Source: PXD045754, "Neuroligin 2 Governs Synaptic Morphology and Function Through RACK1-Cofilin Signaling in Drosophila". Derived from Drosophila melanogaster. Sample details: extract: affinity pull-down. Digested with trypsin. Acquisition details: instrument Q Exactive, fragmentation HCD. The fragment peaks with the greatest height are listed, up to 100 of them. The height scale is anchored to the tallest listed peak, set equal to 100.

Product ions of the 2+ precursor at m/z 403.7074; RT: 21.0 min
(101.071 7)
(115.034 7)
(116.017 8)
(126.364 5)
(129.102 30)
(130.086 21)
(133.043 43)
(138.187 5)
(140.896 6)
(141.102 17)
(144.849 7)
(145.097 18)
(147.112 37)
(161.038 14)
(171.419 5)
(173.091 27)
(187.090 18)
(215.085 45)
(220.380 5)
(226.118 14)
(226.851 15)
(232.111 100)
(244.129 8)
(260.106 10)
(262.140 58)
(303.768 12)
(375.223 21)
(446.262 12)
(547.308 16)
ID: C(+57.02)VTALDK
Estimated confidence: 99%
PTMs: carbamidomethylation on C1
Elemental formula: C33H59N9O12S
Calculated monoisotopic mass: 805.4004 Da
Bonds covered: 5 of 6
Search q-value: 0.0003
Measured neutral mass: 805.400 Da
Stretches of unproven order: C1-V2
Peaks accounted for: 129.102: y1-H2O, 130.086: y1-NH3, 133.043: a1, 145.097: internal-TA-CO, 147.112: y1, 173.091: internal-TA, 232.111: a2, 244.129: y2-H2O, 260.106: b2, 262.140: y2, 375.223: y3, 446.262: y4, 547.308: y5